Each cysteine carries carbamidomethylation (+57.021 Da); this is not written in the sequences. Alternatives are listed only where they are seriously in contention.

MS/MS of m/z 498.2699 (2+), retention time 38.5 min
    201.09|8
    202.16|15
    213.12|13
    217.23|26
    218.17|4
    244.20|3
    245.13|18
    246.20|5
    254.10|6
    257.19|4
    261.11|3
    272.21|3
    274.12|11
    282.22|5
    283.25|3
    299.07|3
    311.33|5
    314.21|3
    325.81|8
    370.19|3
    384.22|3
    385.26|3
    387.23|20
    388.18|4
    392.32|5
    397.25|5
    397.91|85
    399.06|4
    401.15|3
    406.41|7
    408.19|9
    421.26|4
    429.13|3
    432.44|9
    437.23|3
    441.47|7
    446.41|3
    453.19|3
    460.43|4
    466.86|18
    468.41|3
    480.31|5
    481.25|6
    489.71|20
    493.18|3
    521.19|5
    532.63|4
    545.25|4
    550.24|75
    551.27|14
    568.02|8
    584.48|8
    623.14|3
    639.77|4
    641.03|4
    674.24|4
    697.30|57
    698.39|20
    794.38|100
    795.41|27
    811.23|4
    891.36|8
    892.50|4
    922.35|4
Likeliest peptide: NSPFYIVR
Confidence: 99%
Modified residues: none; Chemical formula: C47H70N12O12; Theoretical neutral mass: 994.5236 Da; Precursor mass error: +1.6 ppm; Matched intensity: 59%; Protein match: Polyketide synthase PksN (pksN, O31782); Position in protein: 2967-2974; Measured neutral mass: 994.525 Da; Residues whose order the peaks leave open: N1-S2, V7-R8
Ion assignments: 274.12 = y2 +VR; 387.23 = y3 +I; 550.24 = y4 +Y; 697.30 = y5 +F; 794.38 = y6 +P; 397.91 = y6++; 202.16 = b2 +NS; 299.07 = b3 +P; 257.19 = y2-NH3; 370.19 = y3-NH3; 429.13 = b4-NH3; 388.18 = y3 13C; 551.27 = y4 13C; 698.39 = y5 13C; 795.41 = y6 13C

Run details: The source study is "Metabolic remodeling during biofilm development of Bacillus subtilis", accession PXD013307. Species sampled: Bacillus subtilis subsp. subtilis NCIB 3610 = ATCC 6051 = DSM 10. Time-resolved study of metabolic remodeling during pellicle biofilm development in Bacillus subtilis, combining metabolomics, transcriptomics and proteomics. Biofilm cells were sampled at time points from 8 to 32 hours of growth; these runs are proteomic analyses of late biofilm time points. Experimental condition: strain: NCIB 3610; material: pellicle biofilm cells; time: 28 h. The peptides come from proteins digested with trypsin. How were the ions fragmented? By HCD. Fragment tolerance: 0.5 m/z.